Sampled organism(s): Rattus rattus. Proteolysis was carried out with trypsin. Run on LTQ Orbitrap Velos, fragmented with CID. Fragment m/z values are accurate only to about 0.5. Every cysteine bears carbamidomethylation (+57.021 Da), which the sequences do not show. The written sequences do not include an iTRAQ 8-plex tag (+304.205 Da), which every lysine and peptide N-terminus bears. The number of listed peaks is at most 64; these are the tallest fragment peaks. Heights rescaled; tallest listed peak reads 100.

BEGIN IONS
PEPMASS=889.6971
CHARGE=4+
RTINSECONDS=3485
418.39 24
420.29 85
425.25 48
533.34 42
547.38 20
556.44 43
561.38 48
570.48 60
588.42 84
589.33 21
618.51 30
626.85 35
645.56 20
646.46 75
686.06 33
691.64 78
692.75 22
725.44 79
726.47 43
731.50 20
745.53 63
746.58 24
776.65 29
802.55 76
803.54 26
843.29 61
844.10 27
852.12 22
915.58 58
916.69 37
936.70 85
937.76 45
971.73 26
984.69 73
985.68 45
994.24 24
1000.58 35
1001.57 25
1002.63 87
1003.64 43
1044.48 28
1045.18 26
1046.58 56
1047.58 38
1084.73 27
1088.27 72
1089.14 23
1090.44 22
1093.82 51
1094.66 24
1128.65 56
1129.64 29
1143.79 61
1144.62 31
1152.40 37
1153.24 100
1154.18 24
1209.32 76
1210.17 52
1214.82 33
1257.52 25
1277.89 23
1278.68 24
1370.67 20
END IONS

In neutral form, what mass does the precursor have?
3554.759 Da; that is (m/z − 1.00728) times 4.

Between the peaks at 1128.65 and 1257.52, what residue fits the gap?
The spacing comes out at 128.87. That corresponds to glutamate (E), residue mass 129.04.

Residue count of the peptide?
28 residues in total.

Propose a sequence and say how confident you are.
DILVGLSHLESTDAGEEDLEQQFHYHLR
Confidence: 99%
Other contenders: none in contention

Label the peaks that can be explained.
420.29 [b1+], 425.25 [y3+], 533.34 [b2+], 588.42 [y4+], 589.33 [y4+ M+1], 618.51 [a3+], 646.46 [b3+], 686.06 [y10++], 691.64 [b10++], 725.44 [y5+], 726.47 [y5+ M+1], 745.53 [b4+], 746.58 [b4+ M+1], 802.55 [b5+], 803.54 [b5+ M+1], 843.29 [b13++], 852.12 [y21+++], 915.58 [b6+], 916.69 [b6+ M+1], 936.70 [y15++], 971.73 [b16++], 984.69 [b7-H2O+], 985.68 [b7-H2O+ M+1], 994.24 [y16++], 1000.58 [y7+], 1001.57 [y7+ M+1], 1002.63 [b7+], 1003.64 [b7+ M+1], 1044.48 [y17++], 1046.58 [y27+++], 1084.73 [b18-H2O++], 1088.27 [y18++], 1090.44 [b26+++], 1093.82 [b18++], 1128.65 [y8+], 1129.64 [y8+ M+1], 1152.40 [y19++], 1209.32 [y20++], 1214.82 [b20++], 1257.52 [y9+], 1277.89 [y21++], 1278.68 [b21++], 1370.67 [y10+]

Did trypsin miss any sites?
Zero.